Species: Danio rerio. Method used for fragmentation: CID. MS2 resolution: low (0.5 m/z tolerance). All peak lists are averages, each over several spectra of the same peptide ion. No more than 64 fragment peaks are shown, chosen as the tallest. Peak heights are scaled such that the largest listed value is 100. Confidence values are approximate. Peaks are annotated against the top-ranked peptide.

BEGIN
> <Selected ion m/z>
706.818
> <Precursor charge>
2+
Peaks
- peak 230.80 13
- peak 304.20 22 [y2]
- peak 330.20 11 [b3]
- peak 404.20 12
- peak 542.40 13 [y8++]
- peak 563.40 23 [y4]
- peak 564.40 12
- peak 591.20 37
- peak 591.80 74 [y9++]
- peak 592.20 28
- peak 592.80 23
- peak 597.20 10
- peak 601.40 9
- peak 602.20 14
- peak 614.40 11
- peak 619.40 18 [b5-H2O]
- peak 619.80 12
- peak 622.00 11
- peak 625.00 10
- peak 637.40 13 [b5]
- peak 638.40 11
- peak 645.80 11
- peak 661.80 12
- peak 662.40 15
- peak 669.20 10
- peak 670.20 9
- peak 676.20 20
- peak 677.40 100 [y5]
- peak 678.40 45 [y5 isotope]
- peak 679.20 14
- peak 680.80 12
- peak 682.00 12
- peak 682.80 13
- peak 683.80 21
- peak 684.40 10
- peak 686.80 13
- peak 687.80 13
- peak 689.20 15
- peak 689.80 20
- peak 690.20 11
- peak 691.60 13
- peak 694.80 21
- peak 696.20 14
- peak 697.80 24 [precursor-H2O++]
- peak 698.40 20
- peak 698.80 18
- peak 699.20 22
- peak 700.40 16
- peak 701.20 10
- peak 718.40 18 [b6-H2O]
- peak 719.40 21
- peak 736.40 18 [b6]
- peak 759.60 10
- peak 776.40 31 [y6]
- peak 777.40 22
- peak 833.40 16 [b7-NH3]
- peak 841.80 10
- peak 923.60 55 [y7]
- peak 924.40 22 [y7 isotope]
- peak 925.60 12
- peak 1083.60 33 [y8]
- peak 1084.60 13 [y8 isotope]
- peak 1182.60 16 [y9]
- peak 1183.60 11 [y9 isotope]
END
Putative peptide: TEVC[+57.0215]FVNC[+57.0215]VER (near certain)
Modified residues: carbamidomethylation on C4 and carbamidomethylation on C8; Molecular formula: C58H93N17O20S2; Calculated mass: 1411.6224 Da; Bonds covered: 7 of 10; Protein: Mitochondrial import inner membrane translocase subunit Tim8 A (timm8a, Q6DEM5); Location: 52-62